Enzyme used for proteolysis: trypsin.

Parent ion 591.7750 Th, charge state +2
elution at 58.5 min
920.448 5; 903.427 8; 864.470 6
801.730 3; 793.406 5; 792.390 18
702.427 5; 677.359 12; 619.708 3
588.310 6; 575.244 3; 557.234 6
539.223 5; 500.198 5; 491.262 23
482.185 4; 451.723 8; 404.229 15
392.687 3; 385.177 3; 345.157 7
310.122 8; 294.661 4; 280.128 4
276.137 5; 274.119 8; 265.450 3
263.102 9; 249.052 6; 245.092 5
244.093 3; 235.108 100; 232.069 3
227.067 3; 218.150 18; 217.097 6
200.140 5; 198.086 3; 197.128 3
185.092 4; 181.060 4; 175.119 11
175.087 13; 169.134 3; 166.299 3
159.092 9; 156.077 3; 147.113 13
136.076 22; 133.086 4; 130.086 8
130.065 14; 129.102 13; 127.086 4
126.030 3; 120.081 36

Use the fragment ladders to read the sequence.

A precursor at m/z 591.7750 with charge 2+ means a neutral mass of 1181.535 Da.

y series, C-terminal end first, starting from the mass of water plus a proton (19.018):
y1 147.113: +128.095 = K
y2 218.150: +71.037 = A
y3 404.229: +186.079 = W
y4 491.262: +87.033 = S
y 677.359: +186.097 = perhaps W, or S + V (order unknown)
y 792.390: +115.031 = D
y 920.448: +128.058 = Q
The gap from the last y ion to the whole peptide (MH+) is 262.09, which corresponds to perhaps D + F, or M + M (order unknown)

Combined: [gap 262.09]QD[gap 186.097]SWAK. These steps give only the mass of each gap.

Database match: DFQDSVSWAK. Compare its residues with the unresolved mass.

DF weighs 262.095, for the gap of 262.09.
SV weighs 186.100, for the gap of 186.097.
Total: 1181.535 Da calculated, 1181.535 Da from the precursor.

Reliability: 99%
Peaks accounted for: 120.081 imm. F; 129.102 y1-H2O; 130.086 y1-NH3; 147.113 y1; 159.092 imm. W; 200.140 y2-H2O; 218.150 y2; 235.108 a2; 244.093 int QD; 245.092 b2-H2O; 263.102 b2; 274.119 int SW; 276.137 int FQ; 345.157 int SWA; 404.229 y3; 451.723 y8-H2O²⁺; 491.262 y4; 677.359 y6; 792.390 y7; 903.427 y8-NH3; 920.448 y8